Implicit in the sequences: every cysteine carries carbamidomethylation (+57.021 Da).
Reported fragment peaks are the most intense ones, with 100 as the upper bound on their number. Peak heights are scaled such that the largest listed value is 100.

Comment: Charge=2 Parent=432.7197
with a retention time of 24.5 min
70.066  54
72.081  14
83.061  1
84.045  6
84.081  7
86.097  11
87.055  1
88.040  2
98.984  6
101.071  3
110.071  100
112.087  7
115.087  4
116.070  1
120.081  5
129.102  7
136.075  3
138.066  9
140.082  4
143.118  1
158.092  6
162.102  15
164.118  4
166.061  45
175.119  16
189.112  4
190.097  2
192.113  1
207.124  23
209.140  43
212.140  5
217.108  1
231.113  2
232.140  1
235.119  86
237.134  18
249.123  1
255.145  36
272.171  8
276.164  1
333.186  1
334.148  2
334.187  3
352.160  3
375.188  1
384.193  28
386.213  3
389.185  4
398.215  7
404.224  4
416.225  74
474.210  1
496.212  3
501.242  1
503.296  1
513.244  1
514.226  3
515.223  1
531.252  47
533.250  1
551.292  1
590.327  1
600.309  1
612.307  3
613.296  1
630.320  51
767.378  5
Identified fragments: 175.119 y1+ +R; 272.171 y2+ +P; 416.225 y4+ +GS; 531.252 y5+ +D; 630.320 y6+ +V; 767.378 y7+ +H; 384.193 y7++; 235.119 b2+ +PH; 334.187 b3+ +V; 158.092 y1-NH3+; 255.145 y2-NH3+; 398.215 y4-H2O+; 513.244 y5-H2O+; 514.226 y5-NH3+; 612.307 y6-H2O+; 613.296 y6-NH3+; 375.188 y7-H2O++; 217.108 b2-H2O+; 207.124 a2+; 209.140 int HV-CO; 237.134 int HV; 352.160 int HVD; 70.066 immonium P; 72.081 immonium V; 88.040 immonium D; 110.071 immonium H; 112.087 immonium R-NH3
Candidate peptides: {"PHVDGSPR": 0.99}
Mods: none
Chemical formula: C36H57N13O12
Theoretical neutral mass: 863.4250 Da
Error: -0.1 ppm
Bonds covered: 6 of 7
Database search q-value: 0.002
Observed mass: 863.425 Da
Peptide ends: one end was not made by the enzyme
Residues the ladder does not order: G5-S6

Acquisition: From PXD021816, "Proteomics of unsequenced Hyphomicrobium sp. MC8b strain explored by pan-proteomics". Organism of origin: Hyphomicrobium sp. MC8b. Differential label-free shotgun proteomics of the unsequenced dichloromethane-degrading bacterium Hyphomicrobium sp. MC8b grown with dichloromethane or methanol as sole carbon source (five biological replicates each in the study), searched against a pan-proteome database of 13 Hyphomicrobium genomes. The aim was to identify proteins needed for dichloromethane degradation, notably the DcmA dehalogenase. The digesting enzyme was trypsin. The instrument in this experiment was Q Exactive HF.